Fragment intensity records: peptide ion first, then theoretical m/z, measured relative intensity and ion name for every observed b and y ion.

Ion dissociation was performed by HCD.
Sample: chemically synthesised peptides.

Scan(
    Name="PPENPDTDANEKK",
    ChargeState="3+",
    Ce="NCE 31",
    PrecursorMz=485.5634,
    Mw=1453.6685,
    x=np.array([1131.528, 1017.485, 937.390, 920.432, 866.353, 805.405, 751.326, 704.357, 679.315, 650.278, 630.789, 589.330, 566.267, 518.293, 509.246, 438.198, 404.250, 403.206, 352.682, 324.155, 295.169, 275.208, 259.650, 195.113, 147.113]),
    y=np.array([4, 8, 4, 6, 22, 29, 4, 32, 23, 44, 1, 31, 6, 19, 10, 100, 4, 14, 5, 5, 17, 19, 3, 3, 12]),
    annotation=["y10", "y9", "b9", "y8", "b8", "y7", "b7", "y6", "y12(2+)", "b6", "y11(2+)", "y5", "y10(2+)", "y4", "y9(2+)", "b4", "y3", "y7(2+)", "y6(2+)", "b3", "y5(2+)", "y2", "y4(2+)", "b2", "y1"]
)

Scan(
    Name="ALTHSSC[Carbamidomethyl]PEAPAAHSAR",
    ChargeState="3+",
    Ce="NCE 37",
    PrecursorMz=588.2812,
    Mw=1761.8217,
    x=np.array([1054.462, 1006.506, 983.425, 909.454, 780.411, 757.330, 739.334, 709.374, 612.321, 597.299, 541.284, 510.267, 503.757, 470.247, 427.695, 423.235, 390.709, 379.169, 355.191, 333.188, 306.664, 271.146, 246.156, 235.627, 185.128, 175.119]),
    y=np.array([5, 12, 12, 7, 19, 37, 20, 100, 32, 6, 27, 8, 2, 17, 1, 5, 6, 2, 37, 9, 5, 7, 2, 6, 6, 8]),
    annotation=["b10", "y10", "b9", "y9", "y8", "b7", "y14(2+)", "y7", "y6", "b6", "y5", "b5", "y10(2+)", "y4", "b8(2+)", "b4", "y8(2+)", "b7(2+)", "y7(2+)", "y3", "y6(2+)", "y5(2+)", "y2", "y4(2+)", "b2", "y1"]
)

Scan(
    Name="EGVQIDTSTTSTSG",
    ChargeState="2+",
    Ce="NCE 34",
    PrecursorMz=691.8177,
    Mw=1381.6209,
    x=np.array([931.437, 830.389, 743.357, 642.309, 527.282, 414.198, 286.140, 264.119, 187.071, 163.071]),
    y=np.array([5, 12, 17, 12, 21, 49, 30, 19, 49, 100]),
    annotation=["b9", "b8", "b7", "b6", "b5", "b4", "b3", "y3", "b2", "y2"]
)

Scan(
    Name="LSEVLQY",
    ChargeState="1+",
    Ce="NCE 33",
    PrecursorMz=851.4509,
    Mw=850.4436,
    x=np.array([670.377, 542.318, 429.234, 330.166, 310.140, 201.123, 182.081]),
    y=np.array([7, 17, 100, 100, 27, 33, 6]),
    annotation=["b6", "b5", "b4", "b3", "y2", "b2", "y1"]
)

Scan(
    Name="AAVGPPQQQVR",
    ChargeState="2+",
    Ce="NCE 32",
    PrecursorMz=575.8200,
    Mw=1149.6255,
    x=np.array([1008.559, 909.490, 852.469, 755.416, 658.363, 530.305, 504.783, 455.249, 426.738, 402.246, 378.212, 299.171, 274.187, 242.150, 175.119, 143.081]),
    y=np.array([5, 42, 34, 47, 5, 6, 4, 22, 100, 3, 15, 6, 3, 6, 5, 9]),
    annotation=["y9", "y8", "y7", "y6", "y5", "y4", "y9(2+)", "y8(2+)", "y7(2+)", "y3", "y6(2+)", "b4", "y2", "b3", "y1", "b2"]
)